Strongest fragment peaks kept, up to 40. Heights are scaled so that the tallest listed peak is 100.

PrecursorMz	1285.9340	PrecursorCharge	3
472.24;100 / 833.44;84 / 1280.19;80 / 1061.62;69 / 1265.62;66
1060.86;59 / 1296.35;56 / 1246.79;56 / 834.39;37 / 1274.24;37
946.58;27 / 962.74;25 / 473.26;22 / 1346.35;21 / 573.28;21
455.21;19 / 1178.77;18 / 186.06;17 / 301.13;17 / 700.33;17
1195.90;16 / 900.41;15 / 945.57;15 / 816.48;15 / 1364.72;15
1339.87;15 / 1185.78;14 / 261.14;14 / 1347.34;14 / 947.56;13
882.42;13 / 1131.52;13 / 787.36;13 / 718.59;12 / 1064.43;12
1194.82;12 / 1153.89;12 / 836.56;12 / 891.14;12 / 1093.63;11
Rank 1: TDSTGTHSLYTTYKDYEIMFHVSTMLPYTPNNK, 90%
Modifications: none
Formula: C172H255N41O56S2
Calculated monoisotopic mass: 3854.7808 Da
Mass error: -0.2 ppm
Share of listed intensity explained: 62%
Backbone bonds with an ion: 11 of 32
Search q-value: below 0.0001
From protein: Signal-induced proliferation-associated 1-like protein 1 (Sipa1l1, Q8C0T5)
Protein positions: 665-697
Neutral mass: 3854.780 Da
Order taken from the database: T1-H7, Y10-D15, Y16-H21, V22-S23, T24-M25, P27-Y28, P30-N31, N32-K33
Fragment matches:
m/z 261.14: y2
m/z 472.24: y4
m/z 573.28: y5
m/z 833.44: y7
m/z 946.58: y8
m/z 1364.72: y12
m/z 700.33: b7
m/z 787.36: b8
m/z 900.41: b9
m/z 836.56: b15++
m/z 1246.79: b21++
m/z 1339.87: b23++
m/z 455.21: y4-NH3
m/z 882.42: b9-H2O
m/z 1265.62: y11 or b12
m/z 1296.35: y21++ or b22++
m/z 1280.19: precursor-H2O+++
m/z 473.26: y4 13C
m/z 834.39: y7 13C
m/z 947.56: y8 13C

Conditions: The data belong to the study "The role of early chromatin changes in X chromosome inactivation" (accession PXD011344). The biological material was derived from Mus musculus. Experimental condition: strain: TX1072 female embryonic stem cell line or derived clone; material: embryonic stem cell nuclear extract; extract: anti-FLAG immunoprecipitation, on-bead digest. Peptides were generated by digestion with trypsin. The instrument was Orbitrap Fusion, and the fragmentation method was HCD. Fragments were measured at unit resolution, so match them within 0.5 m/z.